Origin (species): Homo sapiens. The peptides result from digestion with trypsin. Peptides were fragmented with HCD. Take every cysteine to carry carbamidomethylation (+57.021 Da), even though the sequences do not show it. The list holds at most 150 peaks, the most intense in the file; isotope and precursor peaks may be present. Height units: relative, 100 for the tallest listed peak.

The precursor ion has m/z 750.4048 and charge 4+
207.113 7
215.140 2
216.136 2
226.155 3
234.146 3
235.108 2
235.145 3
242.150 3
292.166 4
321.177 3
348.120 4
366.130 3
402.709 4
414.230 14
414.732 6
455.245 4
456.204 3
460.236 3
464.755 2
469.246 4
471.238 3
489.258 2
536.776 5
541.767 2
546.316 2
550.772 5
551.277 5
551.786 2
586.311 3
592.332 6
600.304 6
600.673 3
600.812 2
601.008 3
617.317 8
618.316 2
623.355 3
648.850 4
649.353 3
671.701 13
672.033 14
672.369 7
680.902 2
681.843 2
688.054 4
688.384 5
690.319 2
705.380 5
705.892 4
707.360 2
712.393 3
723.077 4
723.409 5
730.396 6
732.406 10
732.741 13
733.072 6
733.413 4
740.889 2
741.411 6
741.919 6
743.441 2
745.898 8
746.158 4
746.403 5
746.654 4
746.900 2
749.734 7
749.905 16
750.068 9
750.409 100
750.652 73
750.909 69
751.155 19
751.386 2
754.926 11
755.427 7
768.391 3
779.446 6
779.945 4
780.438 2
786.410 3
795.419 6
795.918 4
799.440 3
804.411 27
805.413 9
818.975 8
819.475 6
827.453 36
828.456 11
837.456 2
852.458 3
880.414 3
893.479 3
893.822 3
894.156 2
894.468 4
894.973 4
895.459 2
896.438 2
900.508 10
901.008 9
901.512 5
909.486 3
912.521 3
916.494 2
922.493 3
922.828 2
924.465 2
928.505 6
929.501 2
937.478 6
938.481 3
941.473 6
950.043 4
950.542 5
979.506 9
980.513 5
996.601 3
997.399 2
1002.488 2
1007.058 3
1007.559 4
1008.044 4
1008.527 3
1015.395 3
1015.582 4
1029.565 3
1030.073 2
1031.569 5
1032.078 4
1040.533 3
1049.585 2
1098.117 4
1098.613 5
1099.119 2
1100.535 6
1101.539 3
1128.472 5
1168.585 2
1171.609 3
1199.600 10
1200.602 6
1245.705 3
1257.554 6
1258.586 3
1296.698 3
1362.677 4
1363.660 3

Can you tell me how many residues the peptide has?
A total of 26 residues.

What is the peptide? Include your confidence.
SRKESYSVYVYKVLKQVHPDTGISSK [almost certain]

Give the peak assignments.
216.14 y2-18; 234.15 y2; 292.17 internal-YK; 321.18 y3; 402.71 y8^2+; 460.24 b8-18^2+; 469.25 b8^2+; 471.24 y9^2+; 541.77 b9-18^2+; 546.32 y15^3+; 550.77 b9^2+; 551.28 b9^2+ M+1; 592.33 y6; 600.30 b10^2+; 600.67 y16^3+; 601.01 y16^3+ M+1; 648.85 y12^2+; 649.35 y12^2+ M+1; 681.84 b11^2+; 688.05 y18^3+; 688.38 y18^3+ M+1; 690.32 y7-17; 705.38 y13^2+; 707.36 y7; 732.41 b18^3+; 732.74 b18^3+ M+1; 733.07 b18^3+ M+2; 733.41 b18^3+ M+3; 745.90 b12^2+; 746.16 precursor-17^4+; 746.40 precursor-17^4+ M+1; 746.65 precursor-17^4+ M+2; 746.90 precursor-17^4+ M+3; 750.41 precursor^4+; 754.93 y14^2+; 755.43 y14^2+ M+1; 786.41 y8-18; 795.42 b13^2+; 795.92 b13^2+ M+1; 804.41 y8; 805.41 y8 M+1; 818.98 y15^2+; 819.48 y15^2+ M+1; 893.48 b23^3+; 900.51 y16^2+; 901.01 y16^2+ M+1; 901.51 y16^2+ M+2; 909.49 a8; 922.49 b24^3+; 922.83 b24^3+ M+1; 937.48 b8; 938.48 b8 M+1; 941.47 y9; 950.04 y17^2+; 950.54 y17^2+ M+1; 1029.57 b17^2+; 1030.07 b17^2+ M+1; 1031.57 y18^2+; 1032.08 y18^2+ M+1; 1040.53 y10; 1098.12 b18^2+; 1098.61 b18^2+ M+1; 1099.12 b18^2+ M+2; 1100.54 b9; 1101.54 b9 M+1; 1168.59 y11; 1171.61 a10; 1199.60 b10; 1200.60 b10 M+1; 1296.70 y12; 1362.68 b11

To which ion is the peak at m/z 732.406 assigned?
At m/z 732.406 the ion is b18^3+, which denotes the first 18 residues (SRKESYSVYVYKVLKQVH), charge 3+.

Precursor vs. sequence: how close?
Compared with the calculated m/z (750.4054), the error amounts to -0.8 ppm.

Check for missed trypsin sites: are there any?
4, after R2, K3, K12 and K15.

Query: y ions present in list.
y2, y3, y6, y7, y8, y9, y10, y11, y12, y13, y14, y15, y16, y17 and y18.